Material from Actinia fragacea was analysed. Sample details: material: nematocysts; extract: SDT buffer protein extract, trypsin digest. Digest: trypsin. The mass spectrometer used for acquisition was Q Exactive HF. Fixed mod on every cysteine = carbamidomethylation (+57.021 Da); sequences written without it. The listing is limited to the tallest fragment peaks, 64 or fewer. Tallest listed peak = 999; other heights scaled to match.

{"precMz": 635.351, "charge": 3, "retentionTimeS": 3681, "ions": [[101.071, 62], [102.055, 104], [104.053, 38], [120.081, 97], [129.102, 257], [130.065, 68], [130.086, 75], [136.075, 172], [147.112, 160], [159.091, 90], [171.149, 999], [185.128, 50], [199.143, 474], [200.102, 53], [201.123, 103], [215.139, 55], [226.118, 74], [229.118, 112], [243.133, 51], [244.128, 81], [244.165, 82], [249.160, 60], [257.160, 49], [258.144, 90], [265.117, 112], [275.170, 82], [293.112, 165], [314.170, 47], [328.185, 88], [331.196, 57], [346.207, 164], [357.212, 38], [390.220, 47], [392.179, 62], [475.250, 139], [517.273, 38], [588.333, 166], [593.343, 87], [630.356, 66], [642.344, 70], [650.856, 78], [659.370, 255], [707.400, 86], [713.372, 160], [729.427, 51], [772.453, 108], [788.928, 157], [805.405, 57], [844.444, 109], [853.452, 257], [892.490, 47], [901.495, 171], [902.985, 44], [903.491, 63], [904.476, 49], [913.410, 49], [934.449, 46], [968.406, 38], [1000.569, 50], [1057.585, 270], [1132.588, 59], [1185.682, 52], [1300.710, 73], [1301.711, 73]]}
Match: VVEYIDKGVEIALEAQK (very high, 99%)
Mods: none
Formula: C86H142N20O28
Intensity explained: 84%
Cleavages seen: 16 of 16
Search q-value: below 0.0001
Observed mass: 1903.031 Da
Residues whose order the peaks leave open: none
Annotation: imm Q at 101.071; imm E at 102.055; y1-H2O+ at 129.102; y1-NH3+ at 130.086; imm Y at 136.075; y1+ at 147.112; a2+ at 171.149; IA internal at 185.128; b2+ at 199.143; AQ internal at 200.102; VE-CO internal at 201.123; EI-CO internal at 215.139; VE internal at 229.118; EI internal at 243.133; DK internal at 244.128; y2-H2O+ at 257.160; y2-NH3+ at 258.144; EY-CO internal at 265.117; y2+ at 275.170; EY internal at 293.112; EIA internal at 314.170; b3+ at 328.185; y3+ at 346.207; IDK internal at 357.212; VEY internal at 392.179; y4+ at 475.250; y5+ at 588.333; y11++ at 593.343; y6-NH3+ at 642.344; y12++ at 650.856; y6+ at 659.370; y13++ at 707.400; y7+ at 772.453; y14++ at 788.928; y15-H2O++ at 844.444; y15++ at 853.452; y8+ at 901.495; y16++ at 902.985; y16++ isotope at 903.491; b8+ at 904.476; y9+ at 1000.569; y10+ at 1057.585; b10+ at 1132.588; y11+ at 1185.682; y12+ at 1300.710; y12+ isotope at 1301.711